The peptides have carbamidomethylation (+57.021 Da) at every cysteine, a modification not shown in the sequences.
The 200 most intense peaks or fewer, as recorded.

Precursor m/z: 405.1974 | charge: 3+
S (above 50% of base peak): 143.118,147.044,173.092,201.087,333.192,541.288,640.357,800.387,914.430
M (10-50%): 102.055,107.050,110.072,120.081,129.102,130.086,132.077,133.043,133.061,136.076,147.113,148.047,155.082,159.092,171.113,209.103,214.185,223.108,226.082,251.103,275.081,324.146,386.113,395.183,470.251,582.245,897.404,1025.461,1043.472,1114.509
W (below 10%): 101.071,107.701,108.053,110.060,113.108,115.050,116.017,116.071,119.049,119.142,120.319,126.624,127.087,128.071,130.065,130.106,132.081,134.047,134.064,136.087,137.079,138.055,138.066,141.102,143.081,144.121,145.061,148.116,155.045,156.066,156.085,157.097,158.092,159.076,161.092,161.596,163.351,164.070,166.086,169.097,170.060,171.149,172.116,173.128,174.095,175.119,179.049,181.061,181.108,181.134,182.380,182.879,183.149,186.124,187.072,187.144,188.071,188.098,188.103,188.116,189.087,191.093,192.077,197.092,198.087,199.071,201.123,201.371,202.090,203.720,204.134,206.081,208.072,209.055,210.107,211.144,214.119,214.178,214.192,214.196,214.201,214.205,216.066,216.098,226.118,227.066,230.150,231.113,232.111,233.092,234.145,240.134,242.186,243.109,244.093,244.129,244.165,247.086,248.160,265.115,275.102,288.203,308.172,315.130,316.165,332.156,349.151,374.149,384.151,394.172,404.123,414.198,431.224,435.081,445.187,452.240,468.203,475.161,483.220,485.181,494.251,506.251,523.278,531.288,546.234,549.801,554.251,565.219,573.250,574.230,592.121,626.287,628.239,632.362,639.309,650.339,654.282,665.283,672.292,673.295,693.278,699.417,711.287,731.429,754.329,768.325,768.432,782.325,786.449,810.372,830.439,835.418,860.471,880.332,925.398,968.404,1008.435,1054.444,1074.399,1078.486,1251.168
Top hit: VAENCVAHWK
Match confidence: high
Formula: C53H80N16O15S; Theoretical neutral mass: 1212.5710 Da; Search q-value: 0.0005; Observed mass: 1212.570 Da
Explained peaks:
541.29 y4
143.12 a2
914.43 y7
333.19 y2
173.09 internal AE-CO
640.36 y5
800.39 y6
201.09 internal AE
171.11 b2
470.25 y3
147.11 y1
129.10 y1-H2O
1025.46 y8-H2O
102.06 E immonium
1114.51 y9
130.09 y1-NH3
110.07 H immonium
133.04 C(cam) immonium
386.11 internal ENC-H2O
209.10 internal AH
395.18 internal AHW
324.15 internal HW
226.08 internal EN-H2O
275.08 internal NC
897.40 y7-NH3
159.09 W immonium
1043.47 y8
308.17 internal VAH
315.13 internal AEN
316.17 y2-NH3
244.09 internal EN
574.23 b5
468.20 internal CVAH
494.25 internal VAHW
144.12 a2 isotope
475.16 internal AENC
374.15 internal NCV
404.12 internal ENC
202.09 internal AE isotope
216.10 internal EN-CO
523.28 y4-H2O
445.19 internal NCVA
452.24 y3-H2O
172.12 b2 isotope
247.09 internal NC-CO
174.10 internal AE-CO isotope
546.23 a5
414.20 b4
181.11 internal AH-CO
130.11 y1-H2O isotope
673.30 b6
210.11 internal AH isotope
134.05 C(cam) immonium isotope
148.12 y1 isotope

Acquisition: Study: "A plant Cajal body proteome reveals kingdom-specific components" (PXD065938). Organism(s): Nicotiana benthamiana. Sample conditions: material: leaf; extract: streptavidin-enriched biotinylated proteins; treatment: biotin labelling; method: Q Exactive HF, top7; pooled peak list. Digestion enzyme: trypsin. The software merged each recognised isotope cluster into one peak at charge 1.